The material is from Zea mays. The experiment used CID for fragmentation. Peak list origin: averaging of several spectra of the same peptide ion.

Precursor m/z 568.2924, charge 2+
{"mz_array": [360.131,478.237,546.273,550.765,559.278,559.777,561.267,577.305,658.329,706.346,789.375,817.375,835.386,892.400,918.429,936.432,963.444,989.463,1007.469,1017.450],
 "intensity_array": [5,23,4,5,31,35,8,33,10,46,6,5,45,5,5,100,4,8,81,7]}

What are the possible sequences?
1. KATEEVMATR [high, 99%]

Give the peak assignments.
478.237 [y4]; 577.305 [y5]; 706.346 [y6]; 835.386 [y7]; 936.432 [y8]; 1007.469 [y9]; 658.329 [b6]; 789.375 [b7]; 817.375 [y7-H2O]; 918.429 [y8-H2O]; 989.463 [y9-H2O]; 559.777 [parent-NH3++]; 360.131 [internal TEE]

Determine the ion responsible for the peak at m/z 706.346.
The peak at m/z 706.346 is assigned to y6, which represents the last 6 residues (EVMATR), charge 1+.

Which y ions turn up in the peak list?
y4, y5, y6, y7, y8 and y9.